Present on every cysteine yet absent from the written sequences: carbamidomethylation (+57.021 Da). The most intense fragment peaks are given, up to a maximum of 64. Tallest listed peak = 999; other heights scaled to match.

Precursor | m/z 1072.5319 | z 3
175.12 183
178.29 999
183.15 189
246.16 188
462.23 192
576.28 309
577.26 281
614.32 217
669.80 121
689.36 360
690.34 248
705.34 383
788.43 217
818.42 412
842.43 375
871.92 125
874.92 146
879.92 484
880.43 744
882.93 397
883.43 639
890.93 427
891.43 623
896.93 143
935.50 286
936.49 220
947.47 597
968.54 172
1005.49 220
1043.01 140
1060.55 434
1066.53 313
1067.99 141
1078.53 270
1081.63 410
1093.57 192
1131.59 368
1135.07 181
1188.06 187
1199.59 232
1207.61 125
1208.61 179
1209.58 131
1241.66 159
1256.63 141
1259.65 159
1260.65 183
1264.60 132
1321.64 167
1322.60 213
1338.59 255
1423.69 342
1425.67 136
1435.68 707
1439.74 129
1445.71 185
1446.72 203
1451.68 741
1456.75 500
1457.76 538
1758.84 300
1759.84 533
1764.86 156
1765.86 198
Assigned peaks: y1 = 175.12 | y2 = 246.16 | y6 = 705.34 | y7 = 818.42 | y16 2+ = 879.92 | y16 2+ iso1 = 880.43 | y8 = 947.47 | b9 = 968.54 | y9 = 1060.55 | prec-NH3 3+ = 1066.53 | b10 = 1081.63 | y10 = 1131.59 | b11 = 1241.66 | y11 = 1259.65 | y11 iso1 = 1260.65 | y13 = 1445.71 | y13 iso1 = 1446.72 | b13 = 1456.75 | b13 iso1 = 1457.76 | y16 = 1758.84 | y16 iso1 = 1759.84
Peptide: KLGVDIDNLLCSQPDTGEQALEICDALAR at M+1
Estimated confidence: low, 60%
Other candidates: KLGVDIDNLLCSQ[+0.9840]PDTGEQALEICDALAR (very low, 30%)

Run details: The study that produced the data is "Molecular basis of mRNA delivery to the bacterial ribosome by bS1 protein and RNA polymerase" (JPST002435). Organism: Escherichia coli. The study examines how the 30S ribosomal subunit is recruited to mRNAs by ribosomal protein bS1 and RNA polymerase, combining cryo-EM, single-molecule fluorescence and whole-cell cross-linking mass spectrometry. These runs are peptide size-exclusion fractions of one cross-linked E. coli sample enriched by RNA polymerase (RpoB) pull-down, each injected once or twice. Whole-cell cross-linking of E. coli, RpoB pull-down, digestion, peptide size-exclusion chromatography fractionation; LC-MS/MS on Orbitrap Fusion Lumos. Experimental condition: fraction: peptide SEC fraction 6. Proteolysis: trypsin. Fragmentation: HCD; instrument: Orbitrap Fusion Lumos.